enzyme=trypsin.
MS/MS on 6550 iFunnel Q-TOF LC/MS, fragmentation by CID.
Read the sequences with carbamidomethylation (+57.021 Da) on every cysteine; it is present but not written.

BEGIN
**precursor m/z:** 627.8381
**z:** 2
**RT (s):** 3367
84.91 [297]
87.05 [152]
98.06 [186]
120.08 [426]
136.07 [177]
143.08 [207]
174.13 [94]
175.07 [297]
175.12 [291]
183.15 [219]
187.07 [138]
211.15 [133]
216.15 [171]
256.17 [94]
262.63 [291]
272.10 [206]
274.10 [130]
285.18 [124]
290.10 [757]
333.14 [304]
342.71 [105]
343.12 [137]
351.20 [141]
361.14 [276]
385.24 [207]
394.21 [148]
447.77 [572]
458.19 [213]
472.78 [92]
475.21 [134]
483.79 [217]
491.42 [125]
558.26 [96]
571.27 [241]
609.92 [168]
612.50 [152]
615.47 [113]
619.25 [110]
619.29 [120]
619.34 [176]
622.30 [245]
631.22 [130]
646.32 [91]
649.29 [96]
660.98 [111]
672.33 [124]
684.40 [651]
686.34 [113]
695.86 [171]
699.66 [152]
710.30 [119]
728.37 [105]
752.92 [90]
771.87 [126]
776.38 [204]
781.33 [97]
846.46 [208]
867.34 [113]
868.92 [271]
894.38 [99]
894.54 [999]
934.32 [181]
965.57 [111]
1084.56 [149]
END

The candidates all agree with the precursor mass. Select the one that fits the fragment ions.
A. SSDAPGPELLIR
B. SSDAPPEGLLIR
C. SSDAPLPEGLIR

C fits best. Match counts for b and y ions: 8 for A, 8 for B and 11 for C.

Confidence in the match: almost certain, 99%
Matched peaks: 175.12: y1; 684.40: y6; 342.71: y6++; 894.54: y8; 447.77: y8++; 965.57: y9; 175.07: b2; 290.10: b3; 361.14: b4; 458.19: b5; 571.27: b6; 343.12: b4-H2O; 333.14: a4; 274.10: int. SDA